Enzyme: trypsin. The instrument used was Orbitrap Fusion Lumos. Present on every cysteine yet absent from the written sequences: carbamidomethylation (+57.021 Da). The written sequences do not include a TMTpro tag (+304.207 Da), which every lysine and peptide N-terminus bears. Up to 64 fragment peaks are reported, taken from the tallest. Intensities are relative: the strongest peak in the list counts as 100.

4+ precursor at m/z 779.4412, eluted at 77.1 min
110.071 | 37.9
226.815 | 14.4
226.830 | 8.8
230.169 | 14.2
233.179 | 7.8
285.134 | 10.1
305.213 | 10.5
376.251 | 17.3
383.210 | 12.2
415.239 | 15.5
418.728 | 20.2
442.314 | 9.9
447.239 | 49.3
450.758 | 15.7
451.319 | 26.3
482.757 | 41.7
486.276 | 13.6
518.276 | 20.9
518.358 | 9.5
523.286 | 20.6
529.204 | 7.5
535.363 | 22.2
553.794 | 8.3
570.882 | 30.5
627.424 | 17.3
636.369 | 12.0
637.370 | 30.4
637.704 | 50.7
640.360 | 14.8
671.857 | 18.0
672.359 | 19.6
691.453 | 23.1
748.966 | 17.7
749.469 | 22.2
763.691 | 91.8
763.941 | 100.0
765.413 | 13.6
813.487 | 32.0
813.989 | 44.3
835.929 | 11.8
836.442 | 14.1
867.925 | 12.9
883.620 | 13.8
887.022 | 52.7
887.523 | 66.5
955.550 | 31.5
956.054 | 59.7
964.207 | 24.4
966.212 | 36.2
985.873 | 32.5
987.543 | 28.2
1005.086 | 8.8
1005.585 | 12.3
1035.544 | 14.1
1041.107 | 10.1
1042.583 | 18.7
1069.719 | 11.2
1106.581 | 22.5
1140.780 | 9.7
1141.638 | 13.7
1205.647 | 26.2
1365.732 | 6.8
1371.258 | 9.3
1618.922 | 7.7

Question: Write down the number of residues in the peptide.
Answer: It has 21 residues.

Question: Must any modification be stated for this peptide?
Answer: Yes, namely oxidation on M2.

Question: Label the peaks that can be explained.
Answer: {"y1 +K": 451.319, "y2 +K": 883.620, "y2++": 442.314, "y4 +SV": 1069.719, "y4++": 535.363, "y5++ +A": 570.882, "y6++ +L": 627.424, "y7++ +Q": 691.453, "y8++ +D": 748.966, "y9++ +E": 813.487, "y10++ +F": 887.022, "y11++ +H": 955.550, "y11+++": 637.370, "y12++ +V": 1005.086, "b1 +A": 376.251, "b2 +M[Oxidation]": 523.286, "b3 +I": 636.369, "b4 +E": 765.413, "b5 +A": 836.442, "b8 +GAA": 1035.544, "b9 +A": 1106.581, "b10 +V": 1205.647, "b11++ +H": 671.857, "b9-CH4SO": 1042.583, "internal-HFED": 529.204, "imm(H)": 110.071, "whole tag": 305.213, "y11+++ M+1": 637.704, "b11++ M+1": 672.359, "y8++ M+1": 749.469, "y9++ M+1": 813.989, "y10++ M+1": 887.523, "y11++ M+1": 956.054, "y12++ M+1": 1005.585}

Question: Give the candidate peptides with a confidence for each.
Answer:
  AM[Oxidation]IEAGAAAVHFEDQLASVKK	90%
  SMIEAGAAAVHFEDQLASVKK	10%

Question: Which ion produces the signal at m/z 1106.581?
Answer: m/z 1106.581 corresponds to b9, i.e. the first 9 residues (AMIEAGAAA), charge 1+.

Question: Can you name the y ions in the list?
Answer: y1, y2, y4, y5, y6, y7, y8, y9, y10, y11 and y12.

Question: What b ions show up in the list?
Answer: b1, b2, b3, b4, b5, b8, b9, b10 and b11.